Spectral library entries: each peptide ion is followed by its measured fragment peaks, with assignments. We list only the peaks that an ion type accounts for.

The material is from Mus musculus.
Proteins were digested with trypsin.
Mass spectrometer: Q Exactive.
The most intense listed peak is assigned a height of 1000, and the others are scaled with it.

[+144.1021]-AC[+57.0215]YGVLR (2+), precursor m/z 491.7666
112.087(72) Imm-R-17
133.043(85) Imm-C(cam)
136.076(280) Imm-Y
145.108(373) whole tag
158.092(217) y1-17
175.119(1000) y1
188.151(146) a1
216.146(112) b1
271.176(243) y2-17
288.203(104) y2
348.182(74) a2
376.177(142) b2
381.122(176) internal-C[+57.0215]YG
387.271(74) y3
444.292(155) y4
511.245(80) a3
539.241(93) b3
596.262(540) b4
607.356(216) y5
667.336(126) a5
695.330(236) b5
767.387(486) y6
Estimated confidence: 0.99

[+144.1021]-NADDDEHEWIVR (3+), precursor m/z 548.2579
102.055(61) Imm-E
110.071(1000) Imm-H
145.108(240) whole tag
158.093(172) y1-17
159.092(55) Imm-W
175.119(565) y1
239.114(77) internal-EH-28
249.098(203) internal-EH-18
257.161(151) y2-17
259.152(155) b1
267.109(231) internal-EH
272.176(107) internal-WI-28
274.187(159) y2
298.118(55) internal-EW-18
300.171(58) internal-WI
316.130(108) internal-EW
330.190(84) b2
378.141(60) internal-EHE-18
387.271(245) y3
396.151(50) internal-EHE
420.230(194) y6^2+
429.214(46) internal-EWI
445.217(255) b3
471.190(216) b7^2+
535.711(211) b8^2+
556.324(61) y4-17
560.244(338) b4
573.351(875) y4
675.271(753) b5
684.383(125) y5-18
702.394(913) y5
776.318(112) a6
804.314(530) b6
839.453(177) y6
Estimated confidence: 0.99

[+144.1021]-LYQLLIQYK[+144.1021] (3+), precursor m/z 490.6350
101.071(37) Imm-Q
136.076(128) Imm-Y
145.108(164) whole tag
230.198(48) a1
242.150(58) internal-QL
258.193(101) b1
291.214(721) y1
421.256(132) b2
454.278(566) y2
521.321(123) a3
549.315(1000) b3
564.326(157) y3-18
565.310(432) y3-17
582.336(144) y3
634.404(142) a4
662.399(673) b4
695.421(182) y4
747.487(26) a5
775.483(137) b5
Estimated confidence: 0.99

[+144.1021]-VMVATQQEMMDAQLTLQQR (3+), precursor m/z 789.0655
101.071(189) Imm-Q
102.055(124) Imm-E
104.053(199) Imm-M
145.108(110) whole tag
158.092(96) y1-17
175.119(390) y1
197.128(97) internal-LT-18
200.102(90) internal-AQ
212.103(95) internal-TQ-18
215.139(85) internal-LT
216.182(95) a1
230.114(106) internal-TQ
240.098(226) internal-QE-18
242.150(81) internal-QL
244.178(166) b1
247.074(125) internal-MD
257.124(118) internal-QQ
258.108(267) internal-QE
286.151(103) y2-17
303.177(237) y2
375.218(365) b2
414.208(110) y3-17
431.235(312) y3
446.292(176) a3
474.287(839) b3
544.320(359) y4
545.324(1000) b4
628.361(455) b5-18
645.367(690) y5
756.421(189) b6-18
758.452(560) y6
774.431(292) b6
869.486(98) y7-17
886.511(264) y7
957.547(480) y8
1031.530(348) b8
1072.573(443) y9
1203.613(245) y10
1334.655(113) y11
Estimated confidence: 0.99

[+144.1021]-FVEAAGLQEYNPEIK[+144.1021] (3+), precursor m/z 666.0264
101.071(70) Imm-Q
102.055(36) Imm-E
120.081(39) Imm-F
136.076(429) Imm-Y
143.118(45) internal-GL-28
145.109(127) whole tag
171.113(33) internal-GL
199.108(70) internal-PE-28
212.103(48) internal-NP
227.103(129) internal-PE
230.114(27) internal-QE-28
240.098(50) internal-QE-18
242.150(44) internal-LQ
258.108(108) internal-QE
278.113(64) internal-YN
291.215(559) y1
292.178(139) b1
306.695(29) y4-18^2+
315.701(175) y4^2+
341.145(34) internal-NPE
391.246(111) b2
404.299(453) y2
492.294(46) a3
515.332(127) y3-18
520.289(356) b3
533.342(131) y3
591.327(463) b4
612.385(29) y4-18
630.395(754) y4
662.364(340) b5
719.385(1000) b6
727.413(38) y5-17
744.438(145) y5
804.476(69) a7
832.470(149) b7
907.501(65) y6
960.526(60) b8
1036.542(37) y7
1089.570(66) b9
Estimated confidence: 0.99